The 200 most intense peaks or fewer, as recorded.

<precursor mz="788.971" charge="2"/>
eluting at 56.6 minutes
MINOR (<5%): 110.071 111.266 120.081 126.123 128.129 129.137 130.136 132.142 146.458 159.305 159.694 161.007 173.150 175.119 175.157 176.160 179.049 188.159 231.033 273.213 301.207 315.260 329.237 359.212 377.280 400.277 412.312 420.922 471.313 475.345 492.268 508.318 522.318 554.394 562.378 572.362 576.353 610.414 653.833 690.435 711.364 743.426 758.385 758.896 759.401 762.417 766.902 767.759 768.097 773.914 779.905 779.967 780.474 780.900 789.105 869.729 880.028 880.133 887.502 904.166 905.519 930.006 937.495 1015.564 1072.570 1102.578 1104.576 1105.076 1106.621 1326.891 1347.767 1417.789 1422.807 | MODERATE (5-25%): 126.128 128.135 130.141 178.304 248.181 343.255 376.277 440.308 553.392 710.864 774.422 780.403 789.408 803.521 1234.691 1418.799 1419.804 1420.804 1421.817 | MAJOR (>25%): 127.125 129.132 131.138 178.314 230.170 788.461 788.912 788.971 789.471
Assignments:
* 126.12 = reporter
* 126.13 = reporter
* 127.13 = reporter
* 128.13 = reporter
* 128.14 = reporter
* 129.13 = reporter
* 129.14 = reporter
* 130.14 = reporter
* 130.14 = reporter
* 131.14 = reporter
* 132.14 = reporter+i
* 230.17 = cleaved tag
* 315.26 = a1
* 343.26 = b1
* 376.28 = y1
* 377.28 = y1+i
* 400.28 = b2
* 471.31 = b3
* 475.35 = y2
* 562.38 = y3
* 572.36 = b4
* 690.44 = y4
* 774.42 = b6
* 779.97 = p-H2O^2
* 780.47 = p-H2O^2+i
* 788.97 = p^2
* 789.47 = p^2+i
* 803.52 = y5
* 887.50 = b7
* 1015.56 = b8
* 1106.62 = y8
* 1234.69 = y10
Best candidate: (tmt)-IGATSDLQSVK(tmt)
Conf.: 0.99
Mods: a TMT 6/10/11-plex tag on the N-terminus and a TMT 6/10/11-plex tag on K11 | Calculated mass: 1575.9238 Da | Backbone bonds with an ion: 9 of 10 | Measured neutral mass: 1575.927 Da | Residues the ladder does not order: S5-D6

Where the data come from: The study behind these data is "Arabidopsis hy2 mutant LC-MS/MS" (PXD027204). Source organism: Arabidopsis thaliana. Sample conditions: strain: Col-4; material: seedlings; genotype: wild type; medium: half-strength Murashige and Skoog, 1% sucrose, agar; fraction: 5. The proteins were cleaved with trypsin. Data were collected with HCD fragmentation on Orbitrap Fusion Lumos.